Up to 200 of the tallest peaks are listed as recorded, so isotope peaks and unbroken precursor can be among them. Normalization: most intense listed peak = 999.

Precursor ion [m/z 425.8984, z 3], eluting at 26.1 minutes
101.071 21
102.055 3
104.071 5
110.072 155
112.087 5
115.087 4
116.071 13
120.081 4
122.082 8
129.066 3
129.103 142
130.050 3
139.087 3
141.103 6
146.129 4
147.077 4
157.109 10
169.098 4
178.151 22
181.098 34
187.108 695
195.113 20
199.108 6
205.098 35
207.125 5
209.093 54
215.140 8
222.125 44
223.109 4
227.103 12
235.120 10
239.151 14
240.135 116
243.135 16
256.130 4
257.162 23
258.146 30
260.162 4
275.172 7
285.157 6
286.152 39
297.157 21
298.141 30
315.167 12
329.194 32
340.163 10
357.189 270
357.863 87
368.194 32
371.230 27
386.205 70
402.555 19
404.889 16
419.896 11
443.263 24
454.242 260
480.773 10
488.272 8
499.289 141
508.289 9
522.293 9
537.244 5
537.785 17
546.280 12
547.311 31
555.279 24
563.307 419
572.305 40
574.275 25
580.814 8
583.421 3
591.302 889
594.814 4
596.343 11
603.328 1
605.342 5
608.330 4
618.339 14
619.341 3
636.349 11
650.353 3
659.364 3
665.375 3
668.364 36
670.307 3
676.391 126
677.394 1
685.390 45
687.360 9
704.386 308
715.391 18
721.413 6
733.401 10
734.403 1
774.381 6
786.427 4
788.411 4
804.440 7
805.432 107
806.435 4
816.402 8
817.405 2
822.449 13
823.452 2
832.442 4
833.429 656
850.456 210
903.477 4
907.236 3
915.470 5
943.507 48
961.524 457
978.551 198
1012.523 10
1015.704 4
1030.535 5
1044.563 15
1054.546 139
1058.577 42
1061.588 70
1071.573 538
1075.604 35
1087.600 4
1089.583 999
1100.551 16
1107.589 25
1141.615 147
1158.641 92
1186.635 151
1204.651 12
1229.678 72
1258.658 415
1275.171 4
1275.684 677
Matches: {"REAPHLEKQPA": "99%"}
Modified residues: none | Chemical formula: C55H90N18O17 | Precursor error: +0.2 ppm | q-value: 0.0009 | Source protein: A-kinase-interacting protein 1 (AKIP1, Q9NQ31) | Protein positions: 54-64
Labelled peaks: 101.071 Q immonium, 102.055 E immonium, 110.072 H immonium, 112.087 R-NH3 immonium, 169.098 y2-H2O, 187.108 y2, 207.125 PH-CO internal, 215.140 LE-CO internal, 235.120 PH internal, 240.135 EK-H2O internal, 243.135 LE internal, 257.162 KQ internal, 258.146 EK internal, 286.152 b2, 297.157 y3-H2O, 298.141 y3-NH3, 315.167 y3, 329.194 a3, 340.163 b3-NH3, 357.189 b3, 368.194 EKQ-H2O internal, 371.230 LEK internal, 386.205 EKQ internal, 419.896 p-H2O+++, 443.263 y4, 454.242 b4, 499.289 LEKQ internal, 508.289 HLEK internal, 555.279 y5-NH3, 563.307 a5, 572.305 y5, 574.275 b5-NH3, 591.302 b5, 605.342 PHLEK internal, 668.364 y6-NH3, 676.391 a6, 677.394 a6 13C, 685.390 y6, 687.360 b6-NH3, 704.386 b6, 733.401 PHLEKQ internal, 734.403 PHLEKQ internal 13C, 804.440 y7-H2O, 805.432 a7, 806.435 a7 13C, 816.402 b7-NH3, 817.405 b7-NH3 13C, 822.449 y7, 823.452 y7 13C, 833.429 b7, 943.507 b8-H2O, 961.524 b8, 1061.588 a9, 1071.573 b9-H2O, 1089.583 b9, 1158.641 a10, 1186.635 b10, 1275.684 p

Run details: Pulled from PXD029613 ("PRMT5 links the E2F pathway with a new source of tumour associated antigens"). The biological material was derived from Homo sapiens. Enzyme: none (no digestion step). The peptides were measured on Orbitrap Fusion Lumos.